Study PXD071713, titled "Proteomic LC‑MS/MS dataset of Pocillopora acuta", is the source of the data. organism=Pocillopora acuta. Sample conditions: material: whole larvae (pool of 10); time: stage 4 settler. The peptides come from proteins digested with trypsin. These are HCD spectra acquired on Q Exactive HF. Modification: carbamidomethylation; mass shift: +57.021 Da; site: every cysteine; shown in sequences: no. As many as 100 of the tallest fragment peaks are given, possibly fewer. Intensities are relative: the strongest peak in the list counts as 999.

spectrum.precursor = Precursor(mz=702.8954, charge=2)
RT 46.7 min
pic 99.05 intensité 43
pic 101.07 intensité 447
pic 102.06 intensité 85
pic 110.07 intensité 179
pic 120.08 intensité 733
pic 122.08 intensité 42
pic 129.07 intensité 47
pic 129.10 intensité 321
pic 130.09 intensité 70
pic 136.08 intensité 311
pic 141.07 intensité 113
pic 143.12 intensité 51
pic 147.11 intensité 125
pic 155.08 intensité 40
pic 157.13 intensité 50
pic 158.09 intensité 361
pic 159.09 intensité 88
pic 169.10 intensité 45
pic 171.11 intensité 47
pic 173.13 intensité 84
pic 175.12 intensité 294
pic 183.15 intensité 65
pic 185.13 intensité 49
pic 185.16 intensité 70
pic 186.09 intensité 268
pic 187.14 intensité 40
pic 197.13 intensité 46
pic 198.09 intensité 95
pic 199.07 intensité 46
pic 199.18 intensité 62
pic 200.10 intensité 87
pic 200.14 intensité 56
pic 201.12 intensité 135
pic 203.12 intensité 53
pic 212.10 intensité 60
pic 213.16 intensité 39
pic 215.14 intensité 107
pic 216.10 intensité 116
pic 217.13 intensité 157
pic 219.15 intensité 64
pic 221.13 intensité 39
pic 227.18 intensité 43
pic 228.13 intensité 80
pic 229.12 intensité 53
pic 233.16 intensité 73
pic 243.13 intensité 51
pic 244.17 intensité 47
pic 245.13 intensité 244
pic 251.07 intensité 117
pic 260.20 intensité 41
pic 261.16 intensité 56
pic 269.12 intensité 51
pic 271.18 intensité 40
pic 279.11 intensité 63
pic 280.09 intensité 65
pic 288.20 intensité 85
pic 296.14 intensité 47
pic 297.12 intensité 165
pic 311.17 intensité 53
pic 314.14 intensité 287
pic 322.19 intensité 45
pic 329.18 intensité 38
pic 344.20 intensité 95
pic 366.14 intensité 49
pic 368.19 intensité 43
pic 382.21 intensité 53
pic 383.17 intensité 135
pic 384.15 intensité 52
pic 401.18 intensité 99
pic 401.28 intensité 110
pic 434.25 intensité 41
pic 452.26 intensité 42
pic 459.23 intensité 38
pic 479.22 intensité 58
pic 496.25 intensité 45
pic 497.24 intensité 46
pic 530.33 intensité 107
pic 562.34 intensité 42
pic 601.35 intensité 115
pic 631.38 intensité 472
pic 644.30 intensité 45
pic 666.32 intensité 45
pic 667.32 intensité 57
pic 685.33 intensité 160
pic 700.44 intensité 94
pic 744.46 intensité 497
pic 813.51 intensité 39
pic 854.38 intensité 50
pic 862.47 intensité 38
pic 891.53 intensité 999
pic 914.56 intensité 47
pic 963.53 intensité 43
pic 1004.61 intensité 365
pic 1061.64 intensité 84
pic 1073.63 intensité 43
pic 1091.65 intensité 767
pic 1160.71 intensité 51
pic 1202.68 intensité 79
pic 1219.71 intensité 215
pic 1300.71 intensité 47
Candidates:
1) NAQSLFITELLR - 0.99
PTMs: none; Theoretical neutral mass: 1403.7773 Da; Mass error: -0.7 ppm; Matched intensity: 65%; Cleavages seen: 10 of 11; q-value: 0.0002; Residues the ladder does not order: N1-A2
Fragment assignments:
immonium Q	101.07
immonium E	102.06
immonium F	120.08
a2+	158.09
int. SL-CO	173.13
y1+	175.12
b2+	186.09
int. IT-CO	187.14
int. IT-H2O	197.13
int. QS-H2O	198.09
int. LL-CO	199.18
int. AQ	200.10
int. SL	201.12
int. IT	215.14
int. QS	216.10
int. LL	227.18
int. LF-CO	233.16
int. EL	243.13
int. LF	261.16
y2-NH3+	271.18
y2+	288.20
b3-H2O+	296.14
b3-NH3+	297.12
int. QSL-H2O	311.17
b3+	314.14
int. QSL	329.18
b4-H2O+	383.17
b4-NH3+	384.15
b4+	401.18
y3+	401.28
b5-H2O+	496.25
b5-NH3+	497.24
y4+	530.33
y10-H2O++	601.35
y5+	631.38
b6-NH3+	644.30
y6+	744.46
y7+	891.53
y8+	1004.61
y9-H2O+	1073.63
y9+	1091.65
y10-NH3+	1202.68
y10+	1219.71